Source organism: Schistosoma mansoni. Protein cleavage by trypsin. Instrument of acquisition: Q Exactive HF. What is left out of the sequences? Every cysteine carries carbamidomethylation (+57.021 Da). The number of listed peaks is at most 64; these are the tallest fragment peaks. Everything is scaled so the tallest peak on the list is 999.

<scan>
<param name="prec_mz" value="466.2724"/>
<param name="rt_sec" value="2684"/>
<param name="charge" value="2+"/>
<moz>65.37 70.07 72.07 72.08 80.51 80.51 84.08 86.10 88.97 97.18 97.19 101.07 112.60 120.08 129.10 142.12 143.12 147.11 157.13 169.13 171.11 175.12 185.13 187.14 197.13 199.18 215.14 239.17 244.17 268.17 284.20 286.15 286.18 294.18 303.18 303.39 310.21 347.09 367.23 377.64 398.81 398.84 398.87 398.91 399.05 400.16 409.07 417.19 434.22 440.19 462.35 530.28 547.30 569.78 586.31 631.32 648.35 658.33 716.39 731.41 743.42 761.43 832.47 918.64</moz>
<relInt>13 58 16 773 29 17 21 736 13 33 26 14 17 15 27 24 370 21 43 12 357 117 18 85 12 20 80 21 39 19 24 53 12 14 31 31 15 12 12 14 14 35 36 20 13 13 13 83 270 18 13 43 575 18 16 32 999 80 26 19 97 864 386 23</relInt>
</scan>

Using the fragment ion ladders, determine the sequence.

Since the precursor at m/z 466.2724 has charge 2+, its neutral mass is 930.530 Da.

Beginning at water plus a proton (19.018), read the y ions from the C-terminus:
y1 175.12: +156.10 = R
y2 303.18: +128.06 = Q
y3 434.22: +131.04 = M
y4 547.30: +113.08 = L/I
y5 648.35: +101.05 = T
y6 761.43: +113.08 = L/I
y7 832.47: +71.04 = A
From the last y ion to the intact peptide (MH+): 99.07 = V

b series, read from the N-terminus, beginning at a proton (1.007):
b2 171.11: +170.10 = a gap consistent with A + V, or G + L/I
b3 284.20: +113.09 = L/I

The matched peptide reads VALTLMQR and has a calculated mass of 930.532 Da. The steps do not tell L from I, so the letters chosen there are not shown by the ladders.

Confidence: very strong
Annotated peaks: 72.08 immonium V, 86.10 immonium L/I, 101.07 immonium Q, 143.12 a2, 157.13 internal AL-CO, 171.11 b2, 175.12 y1, 185.13 internal AL, 187.14 internal LT-CO, 197.13 internal LT-H2O, 215.14 internal LT, 268.17 internal ALT-H2O, 284.20 b3, 286.15 y2-NH3, 286.18 internal ALT, 303.18 y2, 367.23 b4-H2O, 417.19 y3-NH3, 434.22 y3, 530.28 y4-NH3, 547.30 y4, 631.32 y5-NH3, 648.35 y5, 743.42 y6-H2O, 761.43 y6, 832.47 y7